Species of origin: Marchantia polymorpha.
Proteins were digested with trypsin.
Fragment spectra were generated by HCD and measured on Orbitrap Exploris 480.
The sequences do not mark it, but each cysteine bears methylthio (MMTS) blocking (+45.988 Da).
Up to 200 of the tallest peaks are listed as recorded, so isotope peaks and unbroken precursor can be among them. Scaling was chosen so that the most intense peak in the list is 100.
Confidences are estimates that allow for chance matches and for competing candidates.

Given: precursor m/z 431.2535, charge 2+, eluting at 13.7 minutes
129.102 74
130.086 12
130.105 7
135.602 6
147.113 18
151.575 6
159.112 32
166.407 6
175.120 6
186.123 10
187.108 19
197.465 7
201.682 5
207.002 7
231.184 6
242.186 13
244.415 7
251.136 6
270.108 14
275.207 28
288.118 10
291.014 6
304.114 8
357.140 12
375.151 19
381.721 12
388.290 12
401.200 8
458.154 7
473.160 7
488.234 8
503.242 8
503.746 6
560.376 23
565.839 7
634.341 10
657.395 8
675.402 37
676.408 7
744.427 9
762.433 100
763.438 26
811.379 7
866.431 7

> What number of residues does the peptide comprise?
It contains 8 residues.

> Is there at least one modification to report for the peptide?
None.

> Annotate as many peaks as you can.
129.102 -> y1-H2O, 130.086 -> y1-NH3, 130.105 -> y1-H2O iso1, 147.113 -> y1, 159.112 -> a2, 187.108 -> b2, 242.186 -> int(LK), 270.108 -> int(DTA-H2O), 275.207 -> y2, 288.118 -> int(DTA), 304.114 -> int(SDT), 375.151 -> int(SDTA), 381.721 -> y7(2+), 388.290 -> y3, 401.200 -> int(DTAL), 560.376 -> y5, 657.395 -> y6-H2O, 675.402 -> y6, 676.408 -> y6 iso1, 744.427 -> y7-H2O, 762.433 -> y7, 763.438 -> y7 iso1

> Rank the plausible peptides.
1) VSDTALKK (confidence 0.99)

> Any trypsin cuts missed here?
1 missed: after K7.

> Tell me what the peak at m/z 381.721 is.
The signal at m/z 381.721 is annotated y7(2+): the last 7 residues (SDTALKK), charge 2+.

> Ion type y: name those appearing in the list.
y1, y2, y3, y5, y6 and y7.

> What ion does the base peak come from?
m/z 762.433 is y7: the last 7 residues (SDTALKK), charge 1+.